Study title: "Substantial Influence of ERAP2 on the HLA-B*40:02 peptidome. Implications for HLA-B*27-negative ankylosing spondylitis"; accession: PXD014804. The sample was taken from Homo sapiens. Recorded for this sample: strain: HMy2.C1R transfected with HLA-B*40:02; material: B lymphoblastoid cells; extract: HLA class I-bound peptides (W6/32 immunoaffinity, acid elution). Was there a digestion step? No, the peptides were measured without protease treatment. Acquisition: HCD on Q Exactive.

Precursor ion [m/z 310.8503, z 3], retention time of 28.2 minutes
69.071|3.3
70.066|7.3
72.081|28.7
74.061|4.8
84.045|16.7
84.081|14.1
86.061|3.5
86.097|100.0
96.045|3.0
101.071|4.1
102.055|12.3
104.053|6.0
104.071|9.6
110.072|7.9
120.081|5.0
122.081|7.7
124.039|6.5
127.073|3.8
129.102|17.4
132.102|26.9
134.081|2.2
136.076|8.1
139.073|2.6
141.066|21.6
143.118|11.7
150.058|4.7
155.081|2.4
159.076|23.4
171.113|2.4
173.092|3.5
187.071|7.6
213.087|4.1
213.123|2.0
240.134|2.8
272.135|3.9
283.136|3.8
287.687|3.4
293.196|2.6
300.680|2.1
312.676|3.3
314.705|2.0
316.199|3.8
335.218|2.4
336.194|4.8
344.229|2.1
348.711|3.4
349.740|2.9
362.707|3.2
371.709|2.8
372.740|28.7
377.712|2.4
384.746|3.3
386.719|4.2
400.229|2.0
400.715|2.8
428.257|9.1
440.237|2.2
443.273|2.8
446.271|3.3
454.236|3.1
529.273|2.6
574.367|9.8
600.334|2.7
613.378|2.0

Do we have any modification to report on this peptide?
No modification to report.

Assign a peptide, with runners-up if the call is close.
GEGLKRSAL
Confidence: confident, 99%

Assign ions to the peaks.
84.045: imm E-H2O
84.081: imm K-NH3
86.097: imm L/I
102.055: imm E
132.102: y1
143.118: internal-GL-CO
159.076: a2
171.113: internal-GL
187.071: b2
287.687: y5²⁺
312.676: b6-NH3²⁺
344.229: y6²⁺
372.740: y7²⁺
400.229: b8²⁺
428.257: y4-H2O
443.273: internal-KRSA
446.271: y4
574.367: y5

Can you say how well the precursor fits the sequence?
The calculated m/z equals 310.8504; accordingly, the error equals -0.4 ppm.